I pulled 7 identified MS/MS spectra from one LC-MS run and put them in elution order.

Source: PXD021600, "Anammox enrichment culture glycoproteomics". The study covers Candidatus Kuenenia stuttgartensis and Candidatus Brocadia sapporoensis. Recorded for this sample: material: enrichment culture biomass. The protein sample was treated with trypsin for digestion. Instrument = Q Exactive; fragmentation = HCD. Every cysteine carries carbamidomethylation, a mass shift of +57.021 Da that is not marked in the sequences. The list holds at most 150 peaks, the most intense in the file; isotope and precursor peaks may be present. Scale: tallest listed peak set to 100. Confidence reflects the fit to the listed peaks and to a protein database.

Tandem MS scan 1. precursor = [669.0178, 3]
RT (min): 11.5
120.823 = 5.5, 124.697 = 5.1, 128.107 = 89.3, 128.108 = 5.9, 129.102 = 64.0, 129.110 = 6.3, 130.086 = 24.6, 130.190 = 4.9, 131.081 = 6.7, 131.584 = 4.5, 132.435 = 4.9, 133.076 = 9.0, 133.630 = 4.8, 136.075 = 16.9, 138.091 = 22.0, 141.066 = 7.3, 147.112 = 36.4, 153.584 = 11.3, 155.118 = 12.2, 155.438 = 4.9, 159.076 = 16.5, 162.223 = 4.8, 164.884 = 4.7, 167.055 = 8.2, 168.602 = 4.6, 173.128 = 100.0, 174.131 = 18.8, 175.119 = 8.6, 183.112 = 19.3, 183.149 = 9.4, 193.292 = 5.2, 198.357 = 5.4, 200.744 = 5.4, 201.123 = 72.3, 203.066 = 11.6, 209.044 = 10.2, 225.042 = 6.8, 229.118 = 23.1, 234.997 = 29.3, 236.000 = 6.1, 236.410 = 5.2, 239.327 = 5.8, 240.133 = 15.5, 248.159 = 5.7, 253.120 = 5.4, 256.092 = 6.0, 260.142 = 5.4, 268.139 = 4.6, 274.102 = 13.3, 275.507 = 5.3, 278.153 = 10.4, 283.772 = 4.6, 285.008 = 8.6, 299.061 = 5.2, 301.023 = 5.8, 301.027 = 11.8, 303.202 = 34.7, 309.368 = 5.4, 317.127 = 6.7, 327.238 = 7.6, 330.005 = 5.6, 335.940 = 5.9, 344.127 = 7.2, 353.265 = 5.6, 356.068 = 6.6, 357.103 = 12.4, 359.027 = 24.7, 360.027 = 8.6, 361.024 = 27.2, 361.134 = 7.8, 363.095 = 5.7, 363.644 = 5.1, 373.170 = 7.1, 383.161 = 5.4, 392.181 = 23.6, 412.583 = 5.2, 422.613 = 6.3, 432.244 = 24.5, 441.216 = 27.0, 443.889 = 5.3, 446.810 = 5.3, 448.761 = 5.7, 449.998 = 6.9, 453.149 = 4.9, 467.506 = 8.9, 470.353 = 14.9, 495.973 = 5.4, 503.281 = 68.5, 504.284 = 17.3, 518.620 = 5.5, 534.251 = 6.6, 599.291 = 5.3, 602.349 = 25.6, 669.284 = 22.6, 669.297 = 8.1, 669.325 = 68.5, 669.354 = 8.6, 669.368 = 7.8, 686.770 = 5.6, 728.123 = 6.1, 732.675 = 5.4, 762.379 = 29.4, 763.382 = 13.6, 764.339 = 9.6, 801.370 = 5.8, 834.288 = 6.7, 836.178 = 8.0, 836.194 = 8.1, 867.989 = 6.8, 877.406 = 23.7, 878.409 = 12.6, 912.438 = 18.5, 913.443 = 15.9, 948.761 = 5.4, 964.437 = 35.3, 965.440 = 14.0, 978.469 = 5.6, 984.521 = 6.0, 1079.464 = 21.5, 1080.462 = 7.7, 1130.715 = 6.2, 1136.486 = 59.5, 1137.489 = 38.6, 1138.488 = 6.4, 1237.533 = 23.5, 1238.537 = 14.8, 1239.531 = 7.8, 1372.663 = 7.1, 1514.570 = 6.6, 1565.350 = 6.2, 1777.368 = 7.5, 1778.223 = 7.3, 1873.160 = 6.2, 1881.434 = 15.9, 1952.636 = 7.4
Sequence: KVVIDKENTTITEGGGDTK (0.90)
Cleavages seen: 6 of 18; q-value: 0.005; Stretches of unproven order: K1-V3, I4-T9, T10-I11, T12-E13, G14-D17
Annotated peaks:
ion	m/z
y1	147.112
y2	248.159
y6	534.251
y8	764.339
y10	978.469
b3	327.238
y1-H2O	129.102
y1-NH3	130.086
b3-H2O 2+	155.118

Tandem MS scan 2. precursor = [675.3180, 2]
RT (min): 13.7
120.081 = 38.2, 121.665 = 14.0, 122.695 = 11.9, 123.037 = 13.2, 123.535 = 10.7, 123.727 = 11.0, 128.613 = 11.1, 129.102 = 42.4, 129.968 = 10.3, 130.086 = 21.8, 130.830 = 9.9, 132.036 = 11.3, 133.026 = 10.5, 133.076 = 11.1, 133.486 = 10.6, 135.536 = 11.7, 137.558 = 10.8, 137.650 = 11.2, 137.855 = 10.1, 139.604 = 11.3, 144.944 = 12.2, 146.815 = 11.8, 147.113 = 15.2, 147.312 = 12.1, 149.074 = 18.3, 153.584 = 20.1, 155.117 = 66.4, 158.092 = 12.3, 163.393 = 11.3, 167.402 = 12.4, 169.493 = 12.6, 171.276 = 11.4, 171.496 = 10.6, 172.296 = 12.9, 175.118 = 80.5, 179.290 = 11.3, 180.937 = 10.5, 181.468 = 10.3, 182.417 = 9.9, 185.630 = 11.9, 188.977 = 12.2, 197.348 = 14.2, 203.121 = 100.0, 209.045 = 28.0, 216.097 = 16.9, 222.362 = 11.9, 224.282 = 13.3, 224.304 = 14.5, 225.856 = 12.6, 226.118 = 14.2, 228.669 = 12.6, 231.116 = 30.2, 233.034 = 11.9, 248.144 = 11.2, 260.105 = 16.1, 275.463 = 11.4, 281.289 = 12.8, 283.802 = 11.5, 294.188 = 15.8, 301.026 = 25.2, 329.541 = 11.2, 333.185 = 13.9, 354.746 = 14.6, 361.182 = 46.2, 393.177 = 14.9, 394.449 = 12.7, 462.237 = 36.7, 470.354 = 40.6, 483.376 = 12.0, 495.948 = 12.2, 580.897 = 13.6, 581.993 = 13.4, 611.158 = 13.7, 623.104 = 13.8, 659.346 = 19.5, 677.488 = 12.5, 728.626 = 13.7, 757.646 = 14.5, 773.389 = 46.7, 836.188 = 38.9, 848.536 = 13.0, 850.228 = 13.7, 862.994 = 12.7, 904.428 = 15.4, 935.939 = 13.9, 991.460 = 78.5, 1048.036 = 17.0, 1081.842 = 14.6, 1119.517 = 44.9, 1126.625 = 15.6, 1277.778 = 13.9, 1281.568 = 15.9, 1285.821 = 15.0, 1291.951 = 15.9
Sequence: VMQSMNGQLADR (0.99)
Cleavages seen: 7 of 11; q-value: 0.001; Stretches of unproven order: V1-M2, G7-L9, A10-D11
Annotated peaks:
ion	m/z
y1	175.118
y3	361.182
y6	659.346
y7	773.389
y8	904.428
y9	991.460
y10	1119.517
b2	231.116
y1-NH3	158.092
a2	203.121

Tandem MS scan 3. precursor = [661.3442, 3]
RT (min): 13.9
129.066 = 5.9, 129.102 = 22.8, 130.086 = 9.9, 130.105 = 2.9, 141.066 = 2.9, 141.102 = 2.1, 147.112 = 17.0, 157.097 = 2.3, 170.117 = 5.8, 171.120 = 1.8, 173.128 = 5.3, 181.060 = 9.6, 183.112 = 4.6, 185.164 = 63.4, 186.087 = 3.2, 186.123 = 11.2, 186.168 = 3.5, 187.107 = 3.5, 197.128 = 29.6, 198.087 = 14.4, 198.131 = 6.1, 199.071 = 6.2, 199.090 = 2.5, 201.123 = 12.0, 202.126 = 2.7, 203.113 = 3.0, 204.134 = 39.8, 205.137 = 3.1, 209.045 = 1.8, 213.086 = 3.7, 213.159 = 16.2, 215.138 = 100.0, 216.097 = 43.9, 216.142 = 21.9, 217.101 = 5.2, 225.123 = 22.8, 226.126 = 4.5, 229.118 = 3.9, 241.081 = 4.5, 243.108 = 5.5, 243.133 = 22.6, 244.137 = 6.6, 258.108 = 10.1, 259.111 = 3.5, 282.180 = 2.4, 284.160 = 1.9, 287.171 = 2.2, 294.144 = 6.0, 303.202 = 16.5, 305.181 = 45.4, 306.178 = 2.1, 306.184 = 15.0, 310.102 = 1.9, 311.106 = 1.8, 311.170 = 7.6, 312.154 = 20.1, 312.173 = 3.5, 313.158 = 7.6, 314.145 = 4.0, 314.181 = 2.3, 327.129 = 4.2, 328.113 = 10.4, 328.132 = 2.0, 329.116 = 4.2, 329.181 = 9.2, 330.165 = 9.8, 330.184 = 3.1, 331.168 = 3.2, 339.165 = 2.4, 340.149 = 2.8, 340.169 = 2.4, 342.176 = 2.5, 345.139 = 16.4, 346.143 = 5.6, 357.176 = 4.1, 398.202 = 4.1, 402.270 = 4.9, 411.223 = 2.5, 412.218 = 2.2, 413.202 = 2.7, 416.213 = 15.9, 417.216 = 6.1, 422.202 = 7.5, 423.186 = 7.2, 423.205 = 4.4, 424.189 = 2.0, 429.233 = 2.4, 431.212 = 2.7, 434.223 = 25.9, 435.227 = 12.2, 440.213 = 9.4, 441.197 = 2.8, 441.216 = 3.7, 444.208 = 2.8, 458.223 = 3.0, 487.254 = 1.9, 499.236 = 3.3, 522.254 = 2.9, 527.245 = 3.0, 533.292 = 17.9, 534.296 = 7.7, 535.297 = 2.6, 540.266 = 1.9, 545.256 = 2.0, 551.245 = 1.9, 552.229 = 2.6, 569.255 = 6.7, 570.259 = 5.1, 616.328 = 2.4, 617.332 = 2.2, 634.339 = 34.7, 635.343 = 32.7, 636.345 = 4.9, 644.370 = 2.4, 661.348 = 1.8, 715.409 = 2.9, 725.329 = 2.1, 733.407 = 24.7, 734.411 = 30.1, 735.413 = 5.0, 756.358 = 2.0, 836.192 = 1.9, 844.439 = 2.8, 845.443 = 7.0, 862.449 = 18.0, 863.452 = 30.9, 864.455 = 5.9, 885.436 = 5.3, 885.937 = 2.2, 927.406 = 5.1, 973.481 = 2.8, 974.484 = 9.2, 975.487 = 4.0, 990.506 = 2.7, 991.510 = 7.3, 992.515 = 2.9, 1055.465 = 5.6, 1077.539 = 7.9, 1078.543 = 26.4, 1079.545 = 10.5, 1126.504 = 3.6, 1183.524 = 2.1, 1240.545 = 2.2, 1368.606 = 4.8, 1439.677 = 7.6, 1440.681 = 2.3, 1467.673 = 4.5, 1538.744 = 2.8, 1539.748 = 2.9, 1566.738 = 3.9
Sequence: IVGGGGGGRPEMAQAGGQVVGK (0.90)
Cleavages seen: 7 of 21; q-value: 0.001; Stretches of unproven order: I1-V2, G3-Q14, G16-Q18
Annotated peaks:
ion	m/z
y1	147.112
y2	204.134
y3	303.202
y4	402.270
y7	644.370
y8	715.409
y20 2+	885.436
b2	213.159
y1-H2O	129.102
y1-NH3	130.086
y2-H2O	186.123
y2-NH3	187.107
a2	185.164
p 3+	661.348
p 2+	991.510
y1-H2O isotope	130.105
a2 isotope	186.168
y2 isotope	205.137
y20 2+ isotope	885.937
Further peaks fit a co-eluting peptide: ELSQEVTVETGK [z=2] - b2 243.133, y3 305.181, b3 330.165, y4 434.223, b4 458.223, y5 533.292, y6 634.339, y7 733.407, y8 862.449, y9 990.506, y10 1077.539

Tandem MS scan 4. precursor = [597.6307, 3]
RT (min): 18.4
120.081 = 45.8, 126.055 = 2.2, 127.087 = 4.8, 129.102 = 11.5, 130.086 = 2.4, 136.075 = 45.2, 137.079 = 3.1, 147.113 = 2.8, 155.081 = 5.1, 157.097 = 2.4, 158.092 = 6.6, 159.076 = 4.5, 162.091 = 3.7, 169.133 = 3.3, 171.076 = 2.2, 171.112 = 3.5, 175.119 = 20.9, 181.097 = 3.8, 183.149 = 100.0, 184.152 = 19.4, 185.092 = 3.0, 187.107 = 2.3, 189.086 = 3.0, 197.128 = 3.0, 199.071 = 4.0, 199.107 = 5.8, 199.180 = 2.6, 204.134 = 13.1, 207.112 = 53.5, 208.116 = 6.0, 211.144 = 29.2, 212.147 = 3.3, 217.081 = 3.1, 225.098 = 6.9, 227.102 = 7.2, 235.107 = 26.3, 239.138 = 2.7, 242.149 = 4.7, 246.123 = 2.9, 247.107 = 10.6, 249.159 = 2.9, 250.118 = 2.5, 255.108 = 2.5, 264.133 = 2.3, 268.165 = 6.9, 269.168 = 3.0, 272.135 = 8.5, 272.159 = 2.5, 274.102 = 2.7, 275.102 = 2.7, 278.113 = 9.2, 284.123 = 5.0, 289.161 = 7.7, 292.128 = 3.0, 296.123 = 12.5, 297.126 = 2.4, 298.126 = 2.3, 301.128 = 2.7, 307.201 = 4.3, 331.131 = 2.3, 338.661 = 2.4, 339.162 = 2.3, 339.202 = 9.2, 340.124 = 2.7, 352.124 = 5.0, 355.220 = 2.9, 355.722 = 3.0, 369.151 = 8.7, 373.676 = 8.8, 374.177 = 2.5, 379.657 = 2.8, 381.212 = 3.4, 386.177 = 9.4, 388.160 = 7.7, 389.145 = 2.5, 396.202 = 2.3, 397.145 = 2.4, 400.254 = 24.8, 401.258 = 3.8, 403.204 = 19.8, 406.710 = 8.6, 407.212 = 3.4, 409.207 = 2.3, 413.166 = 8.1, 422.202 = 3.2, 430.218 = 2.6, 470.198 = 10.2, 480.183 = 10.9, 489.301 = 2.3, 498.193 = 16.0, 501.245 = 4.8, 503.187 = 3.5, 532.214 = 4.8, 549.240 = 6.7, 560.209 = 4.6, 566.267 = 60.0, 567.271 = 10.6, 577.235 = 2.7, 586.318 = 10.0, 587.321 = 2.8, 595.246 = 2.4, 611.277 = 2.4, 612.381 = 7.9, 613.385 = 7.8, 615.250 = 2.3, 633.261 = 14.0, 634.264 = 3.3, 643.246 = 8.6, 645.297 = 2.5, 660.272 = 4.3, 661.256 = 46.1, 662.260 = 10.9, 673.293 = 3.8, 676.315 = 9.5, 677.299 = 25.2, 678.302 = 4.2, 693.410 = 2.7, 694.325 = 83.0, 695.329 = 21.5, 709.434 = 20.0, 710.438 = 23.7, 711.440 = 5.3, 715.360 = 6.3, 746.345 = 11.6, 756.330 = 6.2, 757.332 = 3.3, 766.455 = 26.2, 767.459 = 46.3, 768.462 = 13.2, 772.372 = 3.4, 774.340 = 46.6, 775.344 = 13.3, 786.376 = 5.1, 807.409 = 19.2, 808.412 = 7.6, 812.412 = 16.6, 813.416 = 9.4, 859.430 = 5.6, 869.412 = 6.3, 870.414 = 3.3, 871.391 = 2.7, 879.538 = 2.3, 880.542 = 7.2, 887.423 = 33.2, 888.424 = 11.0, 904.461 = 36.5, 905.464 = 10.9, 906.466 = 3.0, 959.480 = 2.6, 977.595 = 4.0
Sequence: TGDSHYILPIQYNNR (0.99)
Cleavages seen: 12 of 14; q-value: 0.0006; Stretches of unproven order: T1-G2, S4-H5
Annotated peaks:
ion	m/z
y1	175.119
y2	289.161
y3	403.204
y4	566.267
y5	694.325
y6	807.409
y7	904.461
b2	159.076
b3	274.102
b5	498.193
b6	661.256
b6 2+	331.131
b7	774.340
b8	887.423
y1-NH3	158.092
y2-NH3	272.135
y3-NH3	386.177
y4-NH3	549.240
y5-NH3	677.299
b5-H2O	480.183
b6-H2O	643.246
b7-H2O	756.330
b8-H2O	869.412
a5	470.198
a6	633.261
a7	746.345
a8	859.430
int. LP-CO	183.149
int. LP	211.144
int. SH	225.098
int. IQ	242.149
int. YN-CO	250.118
int. QY-CO	264.133
int. YN	278.113
int. QY	292.128
int. HY	301.128
int. PIQ	339.202
int. DSH	340.124
int. SHY	388.160
int. GDSH	397.145
int. SHYI	501.245
int. DSHY	503.187
Imm-Y	136.075
Imm-Y isotope	137.079
int. LP-CO isotope	184.152
int. LP isotope	212.147
y4 isotope	567.271
a6 isotope	634.264
b6 isotope	662.260
y5-NH3 isotope	678.302
y5 isotope	695.329
b7-H2O isotope	757.332
b7 isotope	775.344
y6 isotope	808.412
b8-H2O isotope	870.414
b8 isotope	888.424
y7 isotope	905.464
y7 2nd isotope	906.466
Further peaks fit a co-eluting peptide: ESPIGPPINIR [z=2] - b2 217.081, y5 612.381, y6 709.434, y7 766.455, y8 879.538

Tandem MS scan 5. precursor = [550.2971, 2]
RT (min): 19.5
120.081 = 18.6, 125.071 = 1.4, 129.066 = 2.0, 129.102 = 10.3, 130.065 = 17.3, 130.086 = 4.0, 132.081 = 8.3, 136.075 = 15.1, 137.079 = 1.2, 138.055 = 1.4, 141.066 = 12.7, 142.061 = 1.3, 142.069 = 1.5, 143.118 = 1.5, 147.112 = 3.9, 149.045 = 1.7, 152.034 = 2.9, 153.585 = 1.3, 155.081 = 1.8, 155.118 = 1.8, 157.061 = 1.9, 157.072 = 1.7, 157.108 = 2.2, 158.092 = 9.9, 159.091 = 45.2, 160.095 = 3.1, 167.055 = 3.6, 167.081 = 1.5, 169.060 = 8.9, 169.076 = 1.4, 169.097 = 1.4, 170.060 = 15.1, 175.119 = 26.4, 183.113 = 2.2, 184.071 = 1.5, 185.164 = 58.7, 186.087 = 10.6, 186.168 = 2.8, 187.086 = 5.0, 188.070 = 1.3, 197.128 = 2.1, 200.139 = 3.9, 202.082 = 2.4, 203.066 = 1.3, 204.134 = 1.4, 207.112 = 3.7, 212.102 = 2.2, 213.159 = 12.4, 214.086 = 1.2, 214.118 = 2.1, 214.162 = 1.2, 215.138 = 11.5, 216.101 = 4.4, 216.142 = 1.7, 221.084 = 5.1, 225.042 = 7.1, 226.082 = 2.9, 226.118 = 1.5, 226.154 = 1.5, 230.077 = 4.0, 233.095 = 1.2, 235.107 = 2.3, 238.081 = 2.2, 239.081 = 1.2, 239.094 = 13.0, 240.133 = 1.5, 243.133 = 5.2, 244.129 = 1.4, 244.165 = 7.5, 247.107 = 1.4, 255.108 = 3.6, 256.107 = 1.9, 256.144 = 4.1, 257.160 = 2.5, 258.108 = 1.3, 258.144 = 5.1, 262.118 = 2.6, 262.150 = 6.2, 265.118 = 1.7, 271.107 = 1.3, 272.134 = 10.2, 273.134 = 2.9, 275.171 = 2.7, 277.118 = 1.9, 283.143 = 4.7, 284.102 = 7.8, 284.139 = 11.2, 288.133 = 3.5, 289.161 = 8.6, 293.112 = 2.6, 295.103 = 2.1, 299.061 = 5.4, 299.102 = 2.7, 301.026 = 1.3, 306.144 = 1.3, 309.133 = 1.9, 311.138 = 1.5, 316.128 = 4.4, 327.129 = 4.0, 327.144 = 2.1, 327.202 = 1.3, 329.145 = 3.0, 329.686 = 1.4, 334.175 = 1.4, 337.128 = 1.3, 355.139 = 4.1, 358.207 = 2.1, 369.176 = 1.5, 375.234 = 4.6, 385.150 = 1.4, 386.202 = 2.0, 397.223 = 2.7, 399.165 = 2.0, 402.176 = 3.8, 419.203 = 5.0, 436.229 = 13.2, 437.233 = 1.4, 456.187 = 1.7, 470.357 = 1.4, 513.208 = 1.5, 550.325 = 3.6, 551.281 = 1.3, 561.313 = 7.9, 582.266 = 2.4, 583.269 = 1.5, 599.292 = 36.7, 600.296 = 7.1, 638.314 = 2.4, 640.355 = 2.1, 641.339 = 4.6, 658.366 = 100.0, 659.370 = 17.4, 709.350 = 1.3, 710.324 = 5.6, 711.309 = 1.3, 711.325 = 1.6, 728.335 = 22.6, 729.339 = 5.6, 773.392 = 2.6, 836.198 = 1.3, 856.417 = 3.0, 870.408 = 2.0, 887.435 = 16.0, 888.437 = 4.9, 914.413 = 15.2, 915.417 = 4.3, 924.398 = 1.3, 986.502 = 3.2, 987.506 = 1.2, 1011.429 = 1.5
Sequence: LVNDPWLSR (0.99)
Cleavages seen: 8 of 8; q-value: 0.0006; Stretches of unproven order: none
Annotated peaks:
ion	m/z
y1	175.119
y2	262.150
y3	375.234
y4	561.313
y5	658.366
y5 2+	329.686
y6	773.392
y7	887.435
y8	986.502
b2	213.159
b3	327.202
y1-H2O	157.108
y1-NH3	158.092
y3-NH3	358.207
y5-H2O	640.355
y5-NH3	641.339
y7-NH3	870.408
a2	185.164
int. NDP	327.129
int. VND	329.145
int. PWL	397.223
int. DPW	399.165
int. NDPW	513.208
Imm-W	159.091
Imm-W isotope	160.095
a2 isotope	186.168
b2 isotope	214.162
y5 isotope	659.370
y7 isotope	888.437
y8 isotope	987.506

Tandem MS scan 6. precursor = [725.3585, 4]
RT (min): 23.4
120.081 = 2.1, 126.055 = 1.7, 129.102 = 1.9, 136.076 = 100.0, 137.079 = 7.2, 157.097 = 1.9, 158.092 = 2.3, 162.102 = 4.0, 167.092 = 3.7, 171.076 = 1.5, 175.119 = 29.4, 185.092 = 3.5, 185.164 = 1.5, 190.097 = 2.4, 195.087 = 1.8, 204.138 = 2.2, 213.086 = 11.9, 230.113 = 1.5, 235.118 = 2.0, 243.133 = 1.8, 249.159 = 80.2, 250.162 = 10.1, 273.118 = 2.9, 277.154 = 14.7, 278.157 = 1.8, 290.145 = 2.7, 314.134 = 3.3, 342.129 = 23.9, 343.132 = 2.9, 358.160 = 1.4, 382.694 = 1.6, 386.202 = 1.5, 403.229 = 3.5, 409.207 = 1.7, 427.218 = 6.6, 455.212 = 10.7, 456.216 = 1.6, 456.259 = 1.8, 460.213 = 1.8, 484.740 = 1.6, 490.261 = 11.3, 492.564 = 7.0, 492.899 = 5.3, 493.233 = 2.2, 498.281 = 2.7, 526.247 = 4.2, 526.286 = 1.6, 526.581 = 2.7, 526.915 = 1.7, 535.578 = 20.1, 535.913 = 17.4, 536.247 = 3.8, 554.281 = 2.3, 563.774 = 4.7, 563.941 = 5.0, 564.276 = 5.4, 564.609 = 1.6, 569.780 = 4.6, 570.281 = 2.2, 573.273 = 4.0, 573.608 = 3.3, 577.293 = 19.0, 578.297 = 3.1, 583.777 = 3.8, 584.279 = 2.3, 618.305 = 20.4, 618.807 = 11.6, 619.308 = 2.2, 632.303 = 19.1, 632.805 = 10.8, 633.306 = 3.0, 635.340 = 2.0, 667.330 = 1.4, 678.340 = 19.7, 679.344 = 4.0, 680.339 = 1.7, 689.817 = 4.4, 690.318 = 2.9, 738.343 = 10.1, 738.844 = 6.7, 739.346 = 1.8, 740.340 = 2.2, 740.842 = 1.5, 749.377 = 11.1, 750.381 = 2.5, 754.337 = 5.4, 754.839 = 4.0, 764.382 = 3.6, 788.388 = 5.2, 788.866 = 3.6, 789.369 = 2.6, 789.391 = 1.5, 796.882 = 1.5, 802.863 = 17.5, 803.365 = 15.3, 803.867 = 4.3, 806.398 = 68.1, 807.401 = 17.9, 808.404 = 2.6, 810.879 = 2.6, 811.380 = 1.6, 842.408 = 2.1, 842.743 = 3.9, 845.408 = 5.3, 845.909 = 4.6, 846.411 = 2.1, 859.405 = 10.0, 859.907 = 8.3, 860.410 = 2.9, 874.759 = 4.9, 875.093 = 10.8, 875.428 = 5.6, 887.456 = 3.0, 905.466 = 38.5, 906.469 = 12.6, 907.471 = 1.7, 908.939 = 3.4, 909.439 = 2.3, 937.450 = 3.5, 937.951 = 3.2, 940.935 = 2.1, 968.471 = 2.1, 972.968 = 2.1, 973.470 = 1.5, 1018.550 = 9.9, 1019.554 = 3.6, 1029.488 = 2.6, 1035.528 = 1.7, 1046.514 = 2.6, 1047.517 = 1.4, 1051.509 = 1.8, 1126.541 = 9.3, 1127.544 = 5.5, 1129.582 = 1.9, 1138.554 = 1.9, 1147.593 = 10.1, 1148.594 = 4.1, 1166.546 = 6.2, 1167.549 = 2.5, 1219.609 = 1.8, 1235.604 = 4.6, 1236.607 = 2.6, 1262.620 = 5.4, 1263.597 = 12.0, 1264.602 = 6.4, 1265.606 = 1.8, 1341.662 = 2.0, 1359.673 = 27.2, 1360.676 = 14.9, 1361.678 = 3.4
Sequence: YLPPFRHEGFTGHPDEIVGATSSLDR (0.99)
Cleavages seen: 15 of 25; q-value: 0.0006; Stretches of unproven order: Y1-L2, P4-H13
Annotated peaks:
ion	m/z
y1	175.119
y2	290.145
y3	403.229
y4	490.261
y5	577.293
y6	678.340
y7	749.377
y8	806.398
y9	905.466
y10	1018.550
y11	1147.593
y12	1262.620
y13	1359.673
y23 3+	842.408
y24 3+	874.759
b2	277.154
b16 2+	940.935
y1-NH3	158.092
y2-NH3	273.118
y3-NH3	386.202
y8-H2O	788.388
y9-H2O	887.456
y11-H2O	1129.582
y13-H2O	1341.662
a2	249.159
int. VG-CO	129.102
int. VG	157.097
int. GH-CO	167.092
int. PD-CO	185.092
int. GH	195.087
int. PD	213.086
int. GAT	230.113
int. HP	235.118
int. EI	243.133
int. PDE	342.129
int. DEI	358.160
int. PDEI	455.212
int. PPFR	498.281
int. PDEIV	554.281
int. FRHE	570.281
int. PPFRH	635.340
int. PFRHE	667.330
int. PPFRHE	764.382
Imm-F	120.081
Imm-Y	136.076
Imm-Y isotope	137.079
a2 isotope	250.162
b2 isotope	278.157
int. PDE isotope	343.132
int. PDEI isotope	456.216
y5 isotope	578.297
y6 isotope	679.344
y7 isotope	750.381
y8-H2O isotope	789.391
y8 isotope	807.401
y8 2nd isotope	808.404
y23 3+ isotope	842.743
y24 3+ isotope	875.093
y24 3+ 2nd isotope	875.428
y9 isotope	906.469
y9 2nd isotope	907.471
y10 isotope	1019.554
y11 isotope	1148.594
y13 isotope	1360.676
y13 2nd isotope	1361.678

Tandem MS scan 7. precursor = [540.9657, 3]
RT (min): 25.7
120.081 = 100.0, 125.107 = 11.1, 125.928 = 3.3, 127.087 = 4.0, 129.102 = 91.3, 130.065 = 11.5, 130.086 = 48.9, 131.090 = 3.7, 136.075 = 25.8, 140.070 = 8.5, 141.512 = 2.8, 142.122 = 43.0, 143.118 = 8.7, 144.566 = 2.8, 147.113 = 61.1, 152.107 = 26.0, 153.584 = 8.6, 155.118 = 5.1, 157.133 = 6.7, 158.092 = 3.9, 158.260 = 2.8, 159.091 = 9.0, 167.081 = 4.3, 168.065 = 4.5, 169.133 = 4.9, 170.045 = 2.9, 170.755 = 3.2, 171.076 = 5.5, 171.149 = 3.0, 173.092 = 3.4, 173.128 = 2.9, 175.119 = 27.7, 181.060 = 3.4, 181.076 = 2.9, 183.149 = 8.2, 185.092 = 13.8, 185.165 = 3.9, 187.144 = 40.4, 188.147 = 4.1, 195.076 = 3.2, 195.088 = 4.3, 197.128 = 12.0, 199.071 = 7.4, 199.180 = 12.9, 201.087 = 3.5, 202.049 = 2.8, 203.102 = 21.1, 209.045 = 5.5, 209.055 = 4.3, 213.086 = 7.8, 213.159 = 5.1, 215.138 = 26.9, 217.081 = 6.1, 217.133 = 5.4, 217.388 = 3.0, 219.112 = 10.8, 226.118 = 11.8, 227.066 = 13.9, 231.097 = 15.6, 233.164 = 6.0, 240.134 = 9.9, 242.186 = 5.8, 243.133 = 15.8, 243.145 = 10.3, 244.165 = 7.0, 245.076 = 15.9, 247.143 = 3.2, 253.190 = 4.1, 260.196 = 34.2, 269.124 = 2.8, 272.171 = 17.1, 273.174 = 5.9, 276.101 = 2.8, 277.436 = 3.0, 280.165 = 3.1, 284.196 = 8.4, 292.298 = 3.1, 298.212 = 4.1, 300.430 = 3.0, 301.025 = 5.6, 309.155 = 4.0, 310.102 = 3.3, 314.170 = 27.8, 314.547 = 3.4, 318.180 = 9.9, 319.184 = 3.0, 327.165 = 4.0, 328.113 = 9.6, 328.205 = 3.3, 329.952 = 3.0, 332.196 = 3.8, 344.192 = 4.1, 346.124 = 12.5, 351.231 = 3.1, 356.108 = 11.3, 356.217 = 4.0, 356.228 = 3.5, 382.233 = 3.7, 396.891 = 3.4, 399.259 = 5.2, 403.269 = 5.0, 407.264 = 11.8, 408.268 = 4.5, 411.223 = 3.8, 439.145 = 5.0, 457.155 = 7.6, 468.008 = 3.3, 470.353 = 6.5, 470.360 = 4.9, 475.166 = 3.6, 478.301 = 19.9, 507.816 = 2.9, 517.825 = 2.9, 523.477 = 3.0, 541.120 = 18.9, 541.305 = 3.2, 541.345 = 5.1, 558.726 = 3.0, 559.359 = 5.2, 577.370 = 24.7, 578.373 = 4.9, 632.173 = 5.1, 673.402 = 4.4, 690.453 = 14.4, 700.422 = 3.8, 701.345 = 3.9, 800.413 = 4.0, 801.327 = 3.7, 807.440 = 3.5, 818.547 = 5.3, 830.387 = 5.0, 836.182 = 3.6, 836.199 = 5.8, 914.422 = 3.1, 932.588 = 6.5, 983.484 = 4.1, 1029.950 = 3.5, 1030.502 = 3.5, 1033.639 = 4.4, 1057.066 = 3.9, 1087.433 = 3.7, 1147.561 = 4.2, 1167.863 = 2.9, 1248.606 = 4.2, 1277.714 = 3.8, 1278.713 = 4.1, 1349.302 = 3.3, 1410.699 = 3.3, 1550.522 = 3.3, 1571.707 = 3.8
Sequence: LTEDETNKIVAFLK (0.99)
Cleavages seen: 11 of 13; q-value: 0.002; Stretches of unproven order: L1-T2, D4-E5
Annotated peaks:
ion	m/z
y1	147.113
y2	260.196
y3	407.264
y4	478.301
y5	577.370
y6	690.453
y7	818.547
y8	932.588
y9	1033.639
y11	1277.714
b2	215.138
y1-H2O	129.102
y1-NH3	130.086
y2-H2O	242.186
b2-H2O	197.128
a2	187.144
int. IVA	284.196
int. VAF	318.180
int. TED-H2O	328.113
int. AFL	332.196
int. TNK	344.192
int. TED	346.124
int. NKI	356.228
int. TEDE	475.166
Imm-F	120.081
y1-NH3 isotope	131.090
a2 isotope	188.147
int. VAF isotope	319.184
y3 isotope	408.268
y5 isotope	578.373
y11 isotope	1278.713